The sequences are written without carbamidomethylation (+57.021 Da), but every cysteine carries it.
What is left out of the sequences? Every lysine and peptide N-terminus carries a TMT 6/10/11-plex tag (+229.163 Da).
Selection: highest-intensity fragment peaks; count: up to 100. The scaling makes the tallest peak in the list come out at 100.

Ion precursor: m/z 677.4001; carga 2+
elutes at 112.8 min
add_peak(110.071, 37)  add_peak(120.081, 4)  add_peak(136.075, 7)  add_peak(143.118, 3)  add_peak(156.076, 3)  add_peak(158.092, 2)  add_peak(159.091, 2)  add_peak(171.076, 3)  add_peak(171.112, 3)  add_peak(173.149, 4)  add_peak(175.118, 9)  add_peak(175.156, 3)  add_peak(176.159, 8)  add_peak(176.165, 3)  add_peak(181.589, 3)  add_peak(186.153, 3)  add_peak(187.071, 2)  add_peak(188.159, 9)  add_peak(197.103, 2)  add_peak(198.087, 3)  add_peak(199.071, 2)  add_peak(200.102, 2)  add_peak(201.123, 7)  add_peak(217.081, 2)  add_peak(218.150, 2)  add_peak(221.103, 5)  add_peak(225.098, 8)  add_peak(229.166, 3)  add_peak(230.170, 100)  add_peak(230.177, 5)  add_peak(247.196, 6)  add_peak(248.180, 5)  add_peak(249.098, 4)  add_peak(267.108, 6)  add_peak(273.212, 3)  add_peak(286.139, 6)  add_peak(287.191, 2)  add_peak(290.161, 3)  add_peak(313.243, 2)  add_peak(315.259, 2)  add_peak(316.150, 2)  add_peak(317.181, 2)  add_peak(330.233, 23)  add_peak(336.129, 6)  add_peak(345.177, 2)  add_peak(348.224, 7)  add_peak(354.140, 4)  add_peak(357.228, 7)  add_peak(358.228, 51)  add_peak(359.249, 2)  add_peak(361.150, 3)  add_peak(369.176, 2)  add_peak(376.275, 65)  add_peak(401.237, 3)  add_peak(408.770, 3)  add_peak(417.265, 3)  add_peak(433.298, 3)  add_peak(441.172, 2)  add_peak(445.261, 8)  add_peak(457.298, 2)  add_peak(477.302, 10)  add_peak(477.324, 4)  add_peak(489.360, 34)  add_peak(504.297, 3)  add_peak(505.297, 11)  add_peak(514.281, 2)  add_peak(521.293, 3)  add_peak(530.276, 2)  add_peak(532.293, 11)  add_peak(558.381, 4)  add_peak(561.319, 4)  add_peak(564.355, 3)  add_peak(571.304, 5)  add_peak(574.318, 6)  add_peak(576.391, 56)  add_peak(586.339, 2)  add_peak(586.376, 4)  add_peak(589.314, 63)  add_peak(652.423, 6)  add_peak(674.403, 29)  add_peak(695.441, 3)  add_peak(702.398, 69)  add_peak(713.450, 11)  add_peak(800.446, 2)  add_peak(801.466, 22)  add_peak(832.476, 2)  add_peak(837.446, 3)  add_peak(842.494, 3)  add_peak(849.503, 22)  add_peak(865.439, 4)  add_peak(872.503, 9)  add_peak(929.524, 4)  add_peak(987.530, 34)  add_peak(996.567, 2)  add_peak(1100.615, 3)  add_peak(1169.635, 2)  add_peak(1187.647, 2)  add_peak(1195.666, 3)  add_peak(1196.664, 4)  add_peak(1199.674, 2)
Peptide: QFS[Dehydrated]QYIK (strong)
Molecular formula: C59[13C]8H102N12[15N]2O15; Bonds covered: 6 of 6; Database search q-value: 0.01; Order not fixed by the main ion series: none
Ions assigned:
- 230.170: intact tag
- 376.275: y1
- 358.228: b1
- 489.360: y2
- 330.233: a1
- 849.503: y5
- 505.297: b2
- 477.302: a2
- 136.075: Y immonium
- 574.318: b3
- 652.423: y3
- 120.081: F immonium
- 865.439: b5
- 837.446: a5
- 361.150: S[Dehydrated]QY internal
- 996.567: y6
- 359.249: y1-NH3
- 832.476: y5-NH3

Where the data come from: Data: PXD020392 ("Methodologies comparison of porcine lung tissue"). Biological source: Sus scrofa domesticus. Recorded for this sample: material: lung tissue; tmt mix: control and hydrogen sulfide inhalation lung samples; fraction: fraction 4. The sample was digested using trypsin. Fragmentation by HCD; spectra measured on Orbitrap Fusion Lumos.